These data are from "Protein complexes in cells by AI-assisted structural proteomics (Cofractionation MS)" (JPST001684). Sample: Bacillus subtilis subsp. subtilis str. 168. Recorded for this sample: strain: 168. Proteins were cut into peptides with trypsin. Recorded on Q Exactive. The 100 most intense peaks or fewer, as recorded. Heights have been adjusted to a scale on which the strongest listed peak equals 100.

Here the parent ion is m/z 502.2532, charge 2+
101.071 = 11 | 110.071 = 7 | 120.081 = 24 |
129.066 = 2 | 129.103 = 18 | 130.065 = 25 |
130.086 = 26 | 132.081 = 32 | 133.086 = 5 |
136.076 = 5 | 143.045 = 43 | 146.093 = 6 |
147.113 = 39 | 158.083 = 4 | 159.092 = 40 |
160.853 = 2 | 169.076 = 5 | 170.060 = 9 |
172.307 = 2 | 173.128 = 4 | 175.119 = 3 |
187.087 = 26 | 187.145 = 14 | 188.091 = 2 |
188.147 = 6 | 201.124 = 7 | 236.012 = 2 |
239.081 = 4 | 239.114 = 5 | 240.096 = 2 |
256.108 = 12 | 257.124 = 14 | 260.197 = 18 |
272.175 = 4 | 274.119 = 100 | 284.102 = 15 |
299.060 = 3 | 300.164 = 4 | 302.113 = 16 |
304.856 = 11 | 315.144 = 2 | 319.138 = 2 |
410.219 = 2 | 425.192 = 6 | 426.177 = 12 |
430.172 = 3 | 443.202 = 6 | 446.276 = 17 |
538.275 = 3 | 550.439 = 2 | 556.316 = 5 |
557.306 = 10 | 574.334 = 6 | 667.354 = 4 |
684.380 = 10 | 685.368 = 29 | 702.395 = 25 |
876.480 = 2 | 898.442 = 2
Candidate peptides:
1. DWQQWLK (very high, 99%)
PTMs: none | Error: -0.5 ppm | Cleavages seen: 5 of 6 | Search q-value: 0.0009 | Protein match: DNA-binding transcriptional repressor ScoC (hpr, P11065) | Location: 34-40 | Protein's organism: Bacillus subtilis | Precursor neutral mass: 1002.492 Da
Fragment matches: 274.119 is a2, 159.092 is imm. W, 147.113 is y1, 685.368 is y5-NH3, 130.086 is y1-NH3, 702.395 is y5, 129.103 is y1-H2O, 260.197 is y2, 446.276 is y3, 302.113 is b2, 284.102 is b2-H2O, 257.124 is int QQ, 101.071 is imm. Q, 557.306 is y4-NH3, 443.202 is int WQQ, 574.334 is y4, 430.172 is b3, 315.144 is int WQ